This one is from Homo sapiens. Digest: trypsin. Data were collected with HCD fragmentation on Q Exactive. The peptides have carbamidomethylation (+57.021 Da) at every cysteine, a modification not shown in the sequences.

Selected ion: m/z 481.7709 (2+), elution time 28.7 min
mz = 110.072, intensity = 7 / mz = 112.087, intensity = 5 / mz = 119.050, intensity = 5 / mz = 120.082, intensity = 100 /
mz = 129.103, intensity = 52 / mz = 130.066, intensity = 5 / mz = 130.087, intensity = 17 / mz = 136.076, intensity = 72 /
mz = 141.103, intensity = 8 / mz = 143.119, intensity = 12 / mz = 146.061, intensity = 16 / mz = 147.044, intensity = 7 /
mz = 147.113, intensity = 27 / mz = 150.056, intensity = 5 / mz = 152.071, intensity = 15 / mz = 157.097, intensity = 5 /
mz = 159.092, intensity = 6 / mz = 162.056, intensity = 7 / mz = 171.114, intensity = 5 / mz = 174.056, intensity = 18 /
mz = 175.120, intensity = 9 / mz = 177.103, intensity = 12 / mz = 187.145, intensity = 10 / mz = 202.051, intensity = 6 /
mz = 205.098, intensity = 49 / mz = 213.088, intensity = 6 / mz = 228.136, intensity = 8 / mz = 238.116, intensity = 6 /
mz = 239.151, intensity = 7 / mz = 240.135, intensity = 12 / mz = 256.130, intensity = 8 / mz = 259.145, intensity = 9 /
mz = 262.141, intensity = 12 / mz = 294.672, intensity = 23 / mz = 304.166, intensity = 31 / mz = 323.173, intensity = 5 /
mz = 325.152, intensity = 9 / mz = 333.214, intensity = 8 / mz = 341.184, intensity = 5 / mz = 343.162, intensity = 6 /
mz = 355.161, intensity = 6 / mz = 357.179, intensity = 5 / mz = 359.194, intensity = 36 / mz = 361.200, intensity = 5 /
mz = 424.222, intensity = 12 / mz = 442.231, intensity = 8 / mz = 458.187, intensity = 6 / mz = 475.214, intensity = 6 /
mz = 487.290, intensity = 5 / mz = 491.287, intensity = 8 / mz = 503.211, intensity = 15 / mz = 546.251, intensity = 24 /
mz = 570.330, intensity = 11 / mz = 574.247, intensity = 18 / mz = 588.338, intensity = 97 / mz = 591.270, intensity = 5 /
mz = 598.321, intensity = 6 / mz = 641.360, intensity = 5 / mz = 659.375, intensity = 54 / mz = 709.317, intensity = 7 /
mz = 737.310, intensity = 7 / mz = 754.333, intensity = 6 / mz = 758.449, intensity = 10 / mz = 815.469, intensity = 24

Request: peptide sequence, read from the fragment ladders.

In neutral form, the 2+ precursor at m/z 481.7709 has a mass of 961.527 Da.

The y series goes from the C-terminus, and its starting value is water plus a proton (19.018):
y1 147.113: +128.095 = K
y3 333.214: +186.101 = perhaps S + V (order unknown)
y5 491.287: +158.073 = perhaps A + S, or G + T (order unknown)
y6 588.338: +97.051 = P
y7 659.375: +71.037 = A
y8 758.449: +99.074 = V
y9 815.469: +57.020 = G
From the last y ion up to MH+: 147.07 = F

b fragments, read from the N-terminus, starting with one proton (1.007):
b2 205.098: +204.091 = perhaps F + G (order unknown)
b3 304.166: +99.068 = V

These singly charged ions give only part of the sequence: FGVAP(158.073 Da)(186.101 Da)K.

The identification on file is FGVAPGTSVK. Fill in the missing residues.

158.073 Da is GT, whose residues add up to 158.069.
186.101 Da is SV, whose residues add up to 186.100.
Calculated mass 961.523 Da; observed 961.527 Da.

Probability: 0.99
Identified fragments:
120.082,Imm-F
588.338,y6
659.375,y7
129.103,y1-18
205.098,b2
304.166,b3
147.113,y1
815.469,y9
294.672,y6(2+)
130.087,y1-17
177.103,a2
143.119,VA-28 internal
570.330,y6-18
758.449,y8
333.214,y3
256.130,PGT internal
491.287,y5
228.136,GVA internal
442.231,PGTSV internal
343.162,PGTS internal
171.114,VA internal
641.360,y7-18
157.097,GV internal